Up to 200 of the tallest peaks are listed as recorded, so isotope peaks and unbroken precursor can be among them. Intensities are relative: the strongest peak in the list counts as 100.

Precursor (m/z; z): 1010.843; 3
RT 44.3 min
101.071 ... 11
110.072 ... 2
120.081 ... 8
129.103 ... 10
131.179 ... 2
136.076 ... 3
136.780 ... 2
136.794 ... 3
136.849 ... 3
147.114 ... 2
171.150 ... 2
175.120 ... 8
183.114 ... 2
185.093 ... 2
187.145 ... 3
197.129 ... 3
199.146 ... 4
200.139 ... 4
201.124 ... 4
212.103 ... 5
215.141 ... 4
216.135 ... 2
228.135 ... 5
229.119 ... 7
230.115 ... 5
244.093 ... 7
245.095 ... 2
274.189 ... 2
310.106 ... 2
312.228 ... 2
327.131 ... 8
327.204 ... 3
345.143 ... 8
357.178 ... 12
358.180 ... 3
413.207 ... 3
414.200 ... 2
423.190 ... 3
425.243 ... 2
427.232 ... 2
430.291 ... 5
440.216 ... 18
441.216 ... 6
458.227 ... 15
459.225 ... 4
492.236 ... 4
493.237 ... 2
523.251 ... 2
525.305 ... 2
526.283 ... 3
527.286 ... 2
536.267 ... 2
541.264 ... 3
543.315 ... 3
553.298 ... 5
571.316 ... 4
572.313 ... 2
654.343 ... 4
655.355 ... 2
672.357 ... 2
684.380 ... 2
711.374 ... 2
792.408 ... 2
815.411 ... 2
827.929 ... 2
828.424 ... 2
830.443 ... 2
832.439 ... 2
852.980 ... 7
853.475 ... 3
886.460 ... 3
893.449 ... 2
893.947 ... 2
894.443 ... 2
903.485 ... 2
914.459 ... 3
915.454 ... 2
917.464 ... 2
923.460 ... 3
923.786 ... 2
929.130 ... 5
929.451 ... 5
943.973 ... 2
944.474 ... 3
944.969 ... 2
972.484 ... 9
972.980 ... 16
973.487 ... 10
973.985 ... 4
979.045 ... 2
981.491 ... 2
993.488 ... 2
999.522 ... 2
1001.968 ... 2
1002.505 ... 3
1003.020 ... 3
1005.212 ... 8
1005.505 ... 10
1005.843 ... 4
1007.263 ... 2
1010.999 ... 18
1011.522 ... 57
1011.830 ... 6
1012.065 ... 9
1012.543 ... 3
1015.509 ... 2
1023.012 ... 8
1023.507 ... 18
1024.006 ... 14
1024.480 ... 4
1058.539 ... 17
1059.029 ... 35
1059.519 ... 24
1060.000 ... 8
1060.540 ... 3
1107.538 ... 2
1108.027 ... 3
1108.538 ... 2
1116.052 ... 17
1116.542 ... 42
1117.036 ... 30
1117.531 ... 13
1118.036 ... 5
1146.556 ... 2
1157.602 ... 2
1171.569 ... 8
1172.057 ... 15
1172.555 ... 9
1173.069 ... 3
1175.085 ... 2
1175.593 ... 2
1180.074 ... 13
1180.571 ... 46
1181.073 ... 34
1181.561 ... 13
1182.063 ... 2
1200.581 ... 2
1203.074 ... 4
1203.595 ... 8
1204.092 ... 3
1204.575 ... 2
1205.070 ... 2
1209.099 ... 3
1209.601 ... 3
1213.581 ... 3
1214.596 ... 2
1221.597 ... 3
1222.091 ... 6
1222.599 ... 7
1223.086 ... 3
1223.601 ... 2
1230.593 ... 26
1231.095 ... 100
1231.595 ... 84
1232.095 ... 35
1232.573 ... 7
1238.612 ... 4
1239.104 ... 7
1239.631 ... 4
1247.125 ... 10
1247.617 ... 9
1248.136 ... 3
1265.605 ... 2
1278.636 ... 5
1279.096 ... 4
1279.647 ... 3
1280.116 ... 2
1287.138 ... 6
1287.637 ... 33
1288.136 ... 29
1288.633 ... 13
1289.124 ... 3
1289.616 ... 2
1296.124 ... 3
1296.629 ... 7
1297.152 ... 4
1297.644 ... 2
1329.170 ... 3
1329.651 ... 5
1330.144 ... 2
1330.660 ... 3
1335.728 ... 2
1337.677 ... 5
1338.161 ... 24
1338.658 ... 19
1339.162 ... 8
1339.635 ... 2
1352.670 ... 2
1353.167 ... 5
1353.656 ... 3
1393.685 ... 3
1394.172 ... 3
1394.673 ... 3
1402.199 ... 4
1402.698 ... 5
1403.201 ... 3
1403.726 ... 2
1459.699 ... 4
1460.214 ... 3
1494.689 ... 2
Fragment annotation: 1230.593: y22(2+); 1023.507: y18(2+) 13C; 440.216: b4-H2O; 1058.539: y19(2+); 1116.052: y20(2+); 972.980: y17(2+) 13C; 458.227: b4; 1024.006: y18(2+) 13C2; 1180.074: y21(2+); 357.178: b3; 101.071: imm(Q); 973.487: y17(2+) 13C2; 972.484: y17(2+); 327.131: int(DQT-H2O); 345.143: int(DQT); 1023.012: y18(2+); 120.081: imm(F); 1171.569: y21-NH3(2+); 175.120: y1; 1222.599: y22-NH3(2+) 13C; 229.119: b2; 1222.091: y22-NH3(2+); 1287.138: y23(2+); 441.216: b4-H2O 13C; 1278.636: y23-NH3(2+); 430.291: y3; 1337.677: y24(2+); 553.298: b5-H2O; 212.103: int(ATG-H2O); 230.115: int(ATG); 654.343: y11(2+); 571.316: b5; 973.985: y17(2+) 13C3; 201.124: a2; 543.315: a5; 944.474: y16(2+) 13C; 136.076: imm(Y); 1221.597: y22-H2O(2+); 886.460: y8-NH3; 358.180: b3 13C; 1329.170: y24-NH3(2+); 1107.538: y20-NH3(2+); 893.947: y15(2+) 13C; 1403.726: y12-NH3; 828.424: y14(2+) 13C; 903.485: y8; 894.443: y15(2+) 13C2; 274.189: y2; 893.449: y15(2+); 944.969: y16(2+) 13C2; 684.380: y6-NH3; 827.929: y14(2+); 1015.509: y9-NH3; 672.357: b6; 792.408: y13(2+); 943.973: y16(2+); 832.439: y7; 815.411: y7-NH3
Proposed sequence: IDQTLTQDATGTMAYLQFEAMGVDRVR 0.90
Modifications: none | Formula: C129H208N36O44S2 | Calculated monoisotopic mass: 3029.4587 Da | Share of listed intensity explained: 26% | Bond coverage: 19 of 26 | From protein: Aconitate hydratase A (DVU_1064, Q72D65) | Position in protein: 29-55 | Taxon: Nitratidesulfovibrio vulgaris

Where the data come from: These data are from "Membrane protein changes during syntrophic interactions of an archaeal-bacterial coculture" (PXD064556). The study's record names Nitratidesulfovibrio vulgaris str. Hildenborough and Methanococcus maripaludis S2. Conditions of this sample: material: whole cells; medium: CCMA medium, anaerobic, 37 °C; time: stationary phase. Cleaved with trypsin. The spectra come from Orbitrap Exploris 480, and fragmentation was by HCD.